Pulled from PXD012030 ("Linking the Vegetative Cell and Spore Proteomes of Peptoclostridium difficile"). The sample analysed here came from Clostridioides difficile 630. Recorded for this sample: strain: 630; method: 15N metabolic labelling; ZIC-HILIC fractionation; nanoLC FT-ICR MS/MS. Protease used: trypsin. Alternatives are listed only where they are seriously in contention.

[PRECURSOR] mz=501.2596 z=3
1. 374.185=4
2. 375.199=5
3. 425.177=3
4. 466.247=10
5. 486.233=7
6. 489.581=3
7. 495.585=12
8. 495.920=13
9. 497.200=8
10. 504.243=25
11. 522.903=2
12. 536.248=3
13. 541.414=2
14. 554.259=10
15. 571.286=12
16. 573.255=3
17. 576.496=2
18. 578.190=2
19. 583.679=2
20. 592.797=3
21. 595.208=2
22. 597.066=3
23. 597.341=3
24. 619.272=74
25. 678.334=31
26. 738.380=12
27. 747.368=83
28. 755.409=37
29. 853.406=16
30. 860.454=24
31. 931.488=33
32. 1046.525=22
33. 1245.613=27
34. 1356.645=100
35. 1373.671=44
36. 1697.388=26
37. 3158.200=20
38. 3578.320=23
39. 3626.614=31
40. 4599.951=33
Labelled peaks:
375.199	y3 +AER
504.243	y4 +E
619.272	y5 +D
747.368	y6 +K
374.185	y6++
860.454	y7 +I
931.488	y8 +A
466.247	y8++
1046.525	y9 +D
1245.613	y11 +AQ
1373.671	y12 +Q
571.286	b5
755.409	b7 +AI
486.233	y4-H2O
1356.645	y12-NH3
678.334	y12-H2O++
554.259	b5-NH3
738.380	b7-NH3
495.585	precursor-NH3+++
495.920	precursor-NH3+++ 13C
Possible identities:
#1 KQAQDAIKDEAER, 0.99
Modifications: none
Precursor mass error: +2.5 ppm
Bond coverage: 9 of 12
Neutral mass: 1500.757 Da